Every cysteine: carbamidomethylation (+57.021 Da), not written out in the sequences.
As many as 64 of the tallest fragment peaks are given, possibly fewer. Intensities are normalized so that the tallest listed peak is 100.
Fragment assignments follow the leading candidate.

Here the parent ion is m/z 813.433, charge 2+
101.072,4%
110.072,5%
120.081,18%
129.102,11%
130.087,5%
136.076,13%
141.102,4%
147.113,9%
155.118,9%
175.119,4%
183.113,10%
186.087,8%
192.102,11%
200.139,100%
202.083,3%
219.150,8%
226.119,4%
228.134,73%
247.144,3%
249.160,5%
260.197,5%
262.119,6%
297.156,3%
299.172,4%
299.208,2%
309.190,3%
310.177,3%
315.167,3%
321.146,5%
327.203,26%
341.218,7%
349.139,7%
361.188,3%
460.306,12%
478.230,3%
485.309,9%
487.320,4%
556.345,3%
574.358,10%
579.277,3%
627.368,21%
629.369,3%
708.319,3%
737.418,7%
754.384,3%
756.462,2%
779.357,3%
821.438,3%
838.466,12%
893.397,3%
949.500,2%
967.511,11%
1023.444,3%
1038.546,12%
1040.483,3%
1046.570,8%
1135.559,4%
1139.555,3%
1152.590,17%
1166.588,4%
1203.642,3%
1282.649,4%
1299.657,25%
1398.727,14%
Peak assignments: 147.113 is y1 +K | 260.197 is y2 +I | 487.320 is y4 +NL | 574.358 is y5 +S | 737.418 is y6 +Y | 838.466 is y7 +T | 967.511 is y8 +E | 1038.546 is y9 +A | 1152.590 is y10 +N | 1299.657 is y11 +F | 1398.727 is y12 +V | 228.134 is b2 +NI | 327.203 is b3 +V | 129.102 is y1-H2O | 130.087 is y1-NH3 | 556.345 is y5-H2O | 821.438 is y7-NH3 | 949.500 is y8-H2O | 1135.559 is y10-NH3 | 309.190 is b3-H2O | 310.177 is b3-NH3 | 200.139 is a2 | 299.208 is a3 | 186.087 is internal NA | 202.083 is internal SN | 219.150 is internal VF-CO | 247.144 is internal VF | 262.119 is internal FN | 297.156 is internal SNL-H2O | 315.167 is internal SNL | 341.218 is internal NLI | 361.188 is internal VFN | 478.230 is internal YSNL | 120.081 is imm F | 136.076 is imm Y
Sequence: NIVFNAETYSNLIK 0.99
PTMs: none; Bonds covered: 11 of 13; Organism: Homo sapiens; Residues the ladder does not order: N1-I2, N11-L12

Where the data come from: The origin of the sample is Homo sapiens. Precursors were fragmented using HCD.